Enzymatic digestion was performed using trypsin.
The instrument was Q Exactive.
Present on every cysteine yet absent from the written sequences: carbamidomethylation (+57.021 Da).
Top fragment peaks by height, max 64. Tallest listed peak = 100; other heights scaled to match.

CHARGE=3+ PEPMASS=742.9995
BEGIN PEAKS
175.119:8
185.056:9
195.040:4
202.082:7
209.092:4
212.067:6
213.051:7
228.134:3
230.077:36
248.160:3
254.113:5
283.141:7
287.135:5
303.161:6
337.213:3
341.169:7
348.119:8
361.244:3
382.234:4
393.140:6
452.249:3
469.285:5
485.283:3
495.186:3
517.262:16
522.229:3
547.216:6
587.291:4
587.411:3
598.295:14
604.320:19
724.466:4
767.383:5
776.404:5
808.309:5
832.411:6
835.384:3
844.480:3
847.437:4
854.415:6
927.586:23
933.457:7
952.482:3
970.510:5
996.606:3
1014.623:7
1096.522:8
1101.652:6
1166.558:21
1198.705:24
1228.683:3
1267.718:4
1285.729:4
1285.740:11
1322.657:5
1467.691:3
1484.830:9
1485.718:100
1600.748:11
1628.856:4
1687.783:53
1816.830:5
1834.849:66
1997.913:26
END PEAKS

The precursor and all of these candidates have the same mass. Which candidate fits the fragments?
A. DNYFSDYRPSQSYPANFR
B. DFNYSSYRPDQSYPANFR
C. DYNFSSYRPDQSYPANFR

A. b and y ion matches: 13 for A, 6 for B and 8 for C.

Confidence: confident
Fragment ions: 175.12 y1 +R, 604.32 y5, 767.38 y6 +Y, 854.42 y7 +S, 1166.56 y10 +PSQ, 1322.66 y11 +R, 1485.72 y12 +Y, 1600.75 y13 +D, 1687.78 y14 +S, 1834.85 y15 +F, 1997.91 y16 +Y, 230.08 b2 +DN, 393.14 b3 +Y, 587.29 y5-NH3, 835.38 y14-H2O 2+, 1816.83 y15-H2O, 212.07 b2-H2O, 213.05 b2-NH3, 202.08 a2, 283.14 int. PAN, 522.23 int. SDYR
Probable second peptide in the scan: AQSPSSPSGVLILTK (2+), giving 248.16 y2, 287.14 b3, 361.24 y3, 587.41 y5, 927.59 y9, 1014.62 y10, 1101.65 y11, 1198.71 y12, 1285.74 y13